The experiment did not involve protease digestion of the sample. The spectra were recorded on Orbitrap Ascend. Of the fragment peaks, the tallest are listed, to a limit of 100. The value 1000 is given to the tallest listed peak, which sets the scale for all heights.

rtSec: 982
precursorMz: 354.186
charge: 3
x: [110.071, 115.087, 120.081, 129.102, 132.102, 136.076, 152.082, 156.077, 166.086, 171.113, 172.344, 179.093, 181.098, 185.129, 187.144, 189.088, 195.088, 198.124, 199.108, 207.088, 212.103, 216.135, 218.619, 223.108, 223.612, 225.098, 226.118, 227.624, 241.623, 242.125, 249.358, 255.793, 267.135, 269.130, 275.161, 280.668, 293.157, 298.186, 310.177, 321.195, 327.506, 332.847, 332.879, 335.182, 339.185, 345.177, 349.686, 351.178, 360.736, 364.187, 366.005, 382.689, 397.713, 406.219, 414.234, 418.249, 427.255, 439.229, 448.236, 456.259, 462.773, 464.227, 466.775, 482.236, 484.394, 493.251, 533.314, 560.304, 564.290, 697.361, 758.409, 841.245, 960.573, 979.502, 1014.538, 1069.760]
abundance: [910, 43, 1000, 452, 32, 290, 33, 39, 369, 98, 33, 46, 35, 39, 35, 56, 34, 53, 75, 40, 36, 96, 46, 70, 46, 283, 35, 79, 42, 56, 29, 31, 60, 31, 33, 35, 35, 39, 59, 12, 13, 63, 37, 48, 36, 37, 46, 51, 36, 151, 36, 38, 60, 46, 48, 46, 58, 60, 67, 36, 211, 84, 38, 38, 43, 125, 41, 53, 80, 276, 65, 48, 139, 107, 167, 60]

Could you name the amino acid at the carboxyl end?
Phenylalanine (F).

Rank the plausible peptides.
HSKESKPTF (confident, 99%)

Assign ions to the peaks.
Imm-H at 110.071; Imm-F at 120.081; y1+ at 166.086; PT-CO internal at 171.113; PT-H2O internal at 181.098; SK-H2O internal at 198.124; PT internal at 199.108; b2-H2O+ at 207.088; SK internal at 216.135; b2+ at 225.098; b4++ at 241.623; y2+ at 267.135; b3-H2O+ at 335.182; SKE internal at 345.177; y3+ at 364.187; b7++ at 397.713; SKPT internal at 414.234; b8-H2O++ at 439.229; b8++ at 448.236; b4-H2O+ at 464.227; b4+ at 482.236; b6+ at 697.361